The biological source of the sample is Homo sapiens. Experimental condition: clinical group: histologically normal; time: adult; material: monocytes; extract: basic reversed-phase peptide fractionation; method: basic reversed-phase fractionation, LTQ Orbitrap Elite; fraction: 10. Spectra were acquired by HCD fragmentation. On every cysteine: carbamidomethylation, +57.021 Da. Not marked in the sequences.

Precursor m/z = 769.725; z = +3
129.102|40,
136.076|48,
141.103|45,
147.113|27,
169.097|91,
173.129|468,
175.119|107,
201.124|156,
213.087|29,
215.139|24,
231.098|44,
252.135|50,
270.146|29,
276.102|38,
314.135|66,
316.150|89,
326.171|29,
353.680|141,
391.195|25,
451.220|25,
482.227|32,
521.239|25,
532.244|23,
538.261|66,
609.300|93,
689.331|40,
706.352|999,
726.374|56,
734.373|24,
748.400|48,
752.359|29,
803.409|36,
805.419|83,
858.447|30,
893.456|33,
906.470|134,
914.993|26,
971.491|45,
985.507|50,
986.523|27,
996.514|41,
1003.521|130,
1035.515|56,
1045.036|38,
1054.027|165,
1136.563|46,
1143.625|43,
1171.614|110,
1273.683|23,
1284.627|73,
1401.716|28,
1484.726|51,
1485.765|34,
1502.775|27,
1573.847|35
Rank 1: TVDYIRPASPATETVPAFSER, probability 0.99
Molecular formula: C102H159N27O34
Calculated mass: 2306.1543 Da
Matched intensity: 80%
Source protein: Staphylococcal nuclease domain-containing protein 1 (SND1, Q7KZF4)
Residues: 418-438
Taxon: Homo sapiens
Ions assigned:
- y1, 175.12
- y3, 391.20
- y4, 538.26
- y5, 609.30
- y6, 706.35
- y6++, 353.68
- y7, 805.42
- y8, 906.47
- y9, 1035.52
- y10, 1136.56
- y16++, 858.45
- y18++, 996.51
- y19++, 1054.03
- b2, 201.12
- b3, 316.15
- b6, 748.40
- b9, 1003.52
- b11, 1171.61
- y4-NH3, 521.24
- y6-NH3, 689.33
- b9-H2O, 985.51
- a2, 173.13
- a11, 1143.63
- internal PA-CO, 141.10
- internal PA, 169.10
- internal TE-H2O, 213.09
- internal TE, 231.10
- internal PAT-H2O, 252.14
- internal PAT, 270.15
- internal PAFSE, 532.24
- immonium Y, 136.08